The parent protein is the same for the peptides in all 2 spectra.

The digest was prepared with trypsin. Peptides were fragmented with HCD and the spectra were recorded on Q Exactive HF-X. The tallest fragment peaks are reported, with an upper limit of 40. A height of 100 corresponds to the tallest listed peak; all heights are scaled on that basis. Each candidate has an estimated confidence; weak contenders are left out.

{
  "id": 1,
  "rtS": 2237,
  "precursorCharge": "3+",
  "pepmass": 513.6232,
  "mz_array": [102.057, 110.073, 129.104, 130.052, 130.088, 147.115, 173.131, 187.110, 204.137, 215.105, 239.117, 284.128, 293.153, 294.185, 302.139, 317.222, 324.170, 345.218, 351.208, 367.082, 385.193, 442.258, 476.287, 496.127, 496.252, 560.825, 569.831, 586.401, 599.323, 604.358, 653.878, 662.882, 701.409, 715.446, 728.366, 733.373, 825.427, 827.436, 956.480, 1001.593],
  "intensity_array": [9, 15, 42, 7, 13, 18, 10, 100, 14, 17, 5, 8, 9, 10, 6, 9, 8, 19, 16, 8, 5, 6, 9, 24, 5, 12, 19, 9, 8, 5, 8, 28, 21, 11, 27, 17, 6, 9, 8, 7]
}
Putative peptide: DVSVHTAKPGMVIGK 99%
Annotation: 147.115 y(1) | 204.137 y(2) | 317.222 y(3) | 604.358 y(6) | 701.409 y(7) | 351.208 y(7)(2+) | 1001.593 y(10) | 569.831 y(11)(2+) | 662.882 y(13)(2+) | 215.105 b(2) | 302.139 b(3) | 129.104 y(1)-H2O | 130.088 y(1)-NH3 | 442.258 y(9)-NH3(2+) | 560.825 y(11)-H2O(2+) | 653.878 y(13)-H2O(2+) | 284.128 b(3)-H2O | 187.110 a(2) | 239.117 int. HT | 324.170 int. SVH | 385.193 int. PGMV | 110.073 Imm-H

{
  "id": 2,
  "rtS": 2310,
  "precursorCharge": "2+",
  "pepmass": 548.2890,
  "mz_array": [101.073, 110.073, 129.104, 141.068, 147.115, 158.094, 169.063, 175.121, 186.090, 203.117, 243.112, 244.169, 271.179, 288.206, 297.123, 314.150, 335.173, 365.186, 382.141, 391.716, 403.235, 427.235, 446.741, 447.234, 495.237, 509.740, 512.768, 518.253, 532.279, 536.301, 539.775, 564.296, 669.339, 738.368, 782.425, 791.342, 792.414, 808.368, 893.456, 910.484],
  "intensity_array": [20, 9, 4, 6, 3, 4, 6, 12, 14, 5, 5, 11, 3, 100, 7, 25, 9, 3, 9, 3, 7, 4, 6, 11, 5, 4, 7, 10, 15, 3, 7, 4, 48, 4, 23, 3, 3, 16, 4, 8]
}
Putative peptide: ANQLHEDLR 99%
Annotation: 175.121 y(1) | 288.206 y(2) | 403.235 y(3) | 532.279 y(4) | 669.339 y(5) | 335.173 y(5)(2+) | 782.425 y(6) | 391.716 y(6)(2+) | 910.484 y(7) | 512.768 y(8)(2+) | 186.090 b(2) | 314.150 b(3) | 427.235 b(4) | 564.296 b(5) | 808.368 b(7) | 271.179 y(2)-NH3 | 893.456 y(7)-NH3 | 446.741 y(7)-H2O(2+) | 447.234 y(7)-NH3(2+) | 169.063 b(2)-NH3 | 297.123 b(3)-NH3 | 791.342 b(7)-NH3 | 158.094 a(2) | 536.301 a(5) | 539.775 precursor-NH3(2+) | 243.112 int. NQ | 382.141 int. HED | 101.073 Imm-Q | 110.073 Imm-H

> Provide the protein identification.
Small ribosomal subunit protein uS3 (rpsC, A0AB35G0I9, Leuconostoc gelidum).

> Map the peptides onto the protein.
ANQLHEDLR (30-38), DVSVHTAKPGMVIGK (66-80).

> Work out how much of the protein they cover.
Together they cover 24 out of 223 residues (11%).